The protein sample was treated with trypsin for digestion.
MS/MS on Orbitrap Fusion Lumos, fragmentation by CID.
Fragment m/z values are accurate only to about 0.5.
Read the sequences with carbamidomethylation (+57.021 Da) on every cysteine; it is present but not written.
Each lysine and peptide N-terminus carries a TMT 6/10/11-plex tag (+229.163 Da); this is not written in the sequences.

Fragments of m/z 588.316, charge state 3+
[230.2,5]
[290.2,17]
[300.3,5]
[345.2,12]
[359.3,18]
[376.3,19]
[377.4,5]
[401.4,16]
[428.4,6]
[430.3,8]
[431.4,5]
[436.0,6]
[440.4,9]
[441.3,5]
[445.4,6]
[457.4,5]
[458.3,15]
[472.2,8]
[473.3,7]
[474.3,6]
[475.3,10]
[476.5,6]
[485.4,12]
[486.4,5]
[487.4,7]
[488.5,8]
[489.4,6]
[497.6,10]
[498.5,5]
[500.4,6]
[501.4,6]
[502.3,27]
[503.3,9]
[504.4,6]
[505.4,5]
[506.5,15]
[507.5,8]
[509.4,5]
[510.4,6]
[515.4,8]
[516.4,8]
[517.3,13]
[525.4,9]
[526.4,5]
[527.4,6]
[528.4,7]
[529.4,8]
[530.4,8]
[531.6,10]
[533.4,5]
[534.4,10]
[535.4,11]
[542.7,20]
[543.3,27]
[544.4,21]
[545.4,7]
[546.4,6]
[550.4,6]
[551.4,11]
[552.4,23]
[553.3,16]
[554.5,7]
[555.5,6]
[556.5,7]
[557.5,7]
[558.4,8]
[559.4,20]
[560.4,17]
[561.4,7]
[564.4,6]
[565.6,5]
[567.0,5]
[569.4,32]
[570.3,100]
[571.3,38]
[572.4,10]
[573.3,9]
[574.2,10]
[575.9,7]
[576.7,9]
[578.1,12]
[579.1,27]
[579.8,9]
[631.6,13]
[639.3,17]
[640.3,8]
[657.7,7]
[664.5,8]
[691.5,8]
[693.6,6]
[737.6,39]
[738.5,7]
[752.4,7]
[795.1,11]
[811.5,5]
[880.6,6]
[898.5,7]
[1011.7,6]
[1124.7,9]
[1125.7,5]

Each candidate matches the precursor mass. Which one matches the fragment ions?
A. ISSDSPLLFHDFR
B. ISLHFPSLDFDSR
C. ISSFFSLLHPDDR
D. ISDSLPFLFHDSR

(C)

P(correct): 0.99
Annotation: y2 +DR = 290.2, y4 +PD = 502.3, y5 +H = 639.3, y6 +L = 752.4, y9^2 +FSL = 550.4, b2 +IS = 430.3, b3 +S = 517.3, b4 +F = 664.5, b5 +F = 811.5, b6 +S = 898.5, b7 +L = 1011.7, b7^2 = 506.5, b8 +L = 1124.7, b9^2 +H = 631.6, b11^2 +PD = 737.6, b12^2 +D = 795.1, y4 13C = 503.3, y5 13C = 640.3, b8 13C = 1125.7